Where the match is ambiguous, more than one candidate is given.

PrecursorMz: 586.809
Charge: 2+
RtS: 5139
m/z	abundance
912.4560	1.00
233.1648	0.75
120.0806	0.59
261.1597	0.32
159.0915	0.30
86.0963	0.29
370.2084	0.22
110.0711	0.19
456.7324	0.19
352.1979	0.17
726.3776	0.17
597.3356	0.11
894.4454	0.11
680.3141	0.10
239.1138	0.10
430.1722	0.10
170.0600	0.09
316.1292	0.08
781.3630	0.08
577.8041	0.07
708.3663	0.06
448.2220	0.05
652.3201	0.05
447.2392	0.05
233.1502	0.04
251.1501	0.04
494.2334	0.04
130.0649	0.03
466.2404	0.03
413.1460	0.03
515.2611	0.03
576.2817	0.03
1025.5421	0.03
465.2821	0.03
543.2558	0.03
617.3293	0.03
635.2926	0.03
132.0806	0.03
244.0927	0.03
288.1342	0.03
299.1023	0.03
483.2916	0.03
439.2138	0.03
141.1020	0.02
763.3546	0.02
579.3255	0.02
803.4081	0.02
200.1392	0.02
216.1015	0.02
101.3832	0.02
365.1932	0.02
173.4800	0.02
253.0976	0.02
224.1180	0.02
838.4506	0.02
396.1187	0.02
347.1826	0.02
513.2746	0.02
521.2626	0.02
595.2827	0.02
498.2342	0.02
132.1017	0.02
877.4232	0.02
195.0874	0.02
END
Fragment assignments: 132.1017 = y1 +L, 233.1502 = y2 +T, 370.2084 = y3 +H, 483.2916 = y4 +I, 597.3356 = y5 +N, 726.3776 = y6 +E, 912.4560 = y7 +W, 456.7324 = y7++, 1025.5421 = y8 +I, 513.2746 = y8++, 261.1597 = b2 +FI, 447.2392 = b3 +W, 576.2817 = b4 +E, 803.4081 = b6 +NI, 521.2626 = b8++ +HT, 352.1979 = y3-H2O, 465.2821 = y4-H2O, 579.3255 = y5-H2O, 708.3663 = y6-H2O, 894.4454 = y7-H2O, 448.2220 = y7-NH3++, 233.1648 = a2, 577.8041 = precursor-H2O++, 239.1138 = internal HT, 244.0927 = internal EN, 251.1501 = internal IH, 288.1342 = internal WE-CO, 316.1292 = internal WE, 365.1932 = internal NIH, 430.1722 = internal WEN, 466.2404 = internal NIHT, 494.2334 = internal ENIH, 543.2558 = internal IWEN, 86.0963 = imm. L/I, 110.0711 = imm. H, 120.0806 = imm. F, 159.0915 = imm. W
Sequence: FIWENIHTL - 99%
Chemical formula: C57H81N13O14; Calculated mass: 1171.6026 Da; Explained intensity: 86%; Bonds covered: 8 of 8; Protein match: Dystonin (DST, Q03001); Residues: 6137-6145; Taxon: Homo sapiens; Stretches of unproven order: none

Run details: Source organism: Homo sapiens. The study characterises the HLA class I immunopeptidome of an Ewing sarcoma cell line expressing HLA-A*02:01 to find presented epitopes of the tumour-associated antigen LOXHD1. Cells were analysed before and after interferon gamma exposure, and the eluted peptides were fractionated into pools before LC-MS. Sample conditions: run type: fraction series; strain: SK-N-MC expressing HLA-A*02:01; material: cells; health: Ewing sarcoma; treatment: interferon gamma; dose: 100 IU/mL; time: 24 h; extract: HLA class I peptides (bb7.2 immunoprecipitation); fraction: 2. These are peptides measured without any protease digest. Fragment spectra were generated by HCD and measured on Orbitrap Fusion.